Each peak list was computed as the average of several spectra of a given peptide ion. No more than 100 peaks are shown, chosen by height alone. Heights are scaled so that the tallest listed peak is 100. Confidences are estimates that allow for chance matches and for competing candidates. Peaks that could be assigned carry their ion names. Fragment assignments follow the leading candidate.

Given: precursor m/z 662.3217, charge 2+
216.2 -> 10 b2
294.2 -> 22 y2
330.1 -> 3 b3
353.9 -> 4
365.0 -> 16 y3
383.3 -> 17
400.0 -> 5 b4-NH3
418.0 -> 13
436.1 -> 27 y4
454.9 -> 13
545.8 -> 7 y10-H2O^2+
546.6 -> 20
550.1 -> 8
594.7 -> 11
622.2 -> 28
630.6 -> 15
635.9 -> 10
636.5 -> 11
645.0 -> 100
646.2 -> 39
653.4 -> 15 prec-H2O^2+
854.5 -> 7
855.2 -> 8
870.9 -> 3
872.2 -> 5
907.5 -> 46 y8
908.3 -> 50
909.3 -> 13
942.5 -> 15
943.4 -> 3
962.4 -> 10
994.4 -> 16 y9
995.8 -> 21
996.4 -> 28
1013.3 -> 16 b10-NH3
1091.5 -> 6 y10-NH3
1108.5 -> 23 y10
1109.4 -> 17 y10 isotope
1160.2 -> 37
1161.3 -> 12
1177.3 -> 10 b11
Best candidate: TNNSPM(ox)NIAAFK (very strong, 99%)
Modifications: oxidation on M6; Formula: C56H90N16O19S; Matched intensity: 32%; Protein: 2,3-diketo-L-gulonate-binding periplasmic protein YiaO (yiaO, P37676); Location: 170-181; Residues the ladder does not order: T1-N2, P5-I8

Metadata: The sample is from Escherichia coli. Acquired with CID fragmentation. Fragment m/z values are accurate only to about 0.5.